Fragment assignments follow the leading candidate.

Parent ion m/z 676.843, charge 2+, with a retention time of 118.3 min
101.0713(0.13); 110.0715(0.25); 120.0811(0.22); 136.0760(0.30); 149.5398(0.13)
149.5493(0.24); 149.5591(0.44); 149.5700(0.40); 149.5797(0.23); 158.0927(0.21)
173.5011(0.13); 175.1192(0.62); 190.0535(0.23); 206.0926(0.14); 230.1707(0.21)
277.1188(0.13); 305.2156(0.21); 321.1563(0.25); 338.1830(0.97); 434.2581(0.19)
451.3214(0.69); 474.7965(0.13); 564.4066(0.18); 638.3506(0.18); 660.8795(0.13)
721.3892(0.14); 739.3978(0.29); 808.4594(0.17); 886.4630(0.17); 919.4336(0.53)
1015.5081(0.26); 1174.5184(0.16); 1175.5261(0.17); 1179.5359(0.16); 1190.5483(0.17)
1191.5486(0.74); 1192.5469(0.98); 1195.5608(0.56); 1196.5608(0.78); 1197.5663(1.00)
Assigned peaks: 338.1830 y2, 175.1192 y1, 919.4336 y7, 136.0760 imm. Y, 739.3978 b4, 1015.5081 b6, 321.1563 y2-17, 120.0811 imm. F, 305.2156 tag ion, 158.0927 y1-17, 434.2581 b1, 638.3506 b3, 886.4630 b5, 721.3892 b4-18
Best hit: (+304.21)-EGFTFEYR - near certain, 99%
Chemical formula: C57[13C]7H90N12[15N]2O18; Share of listed intensity explained: 34%; Taxon: Mus musculus; Observed mass: 1351.671 Da; Order taken from the database: G2-F3

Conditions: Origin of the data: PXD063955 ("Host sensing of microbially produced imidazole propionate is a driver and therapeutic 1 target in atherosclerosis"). The sample analysed here came from Mus musculus. Peptides were produced with trypsin as the protease. Tandem mass spectra were obtained on Orbitrap Fusion by means of HCD fragmentation.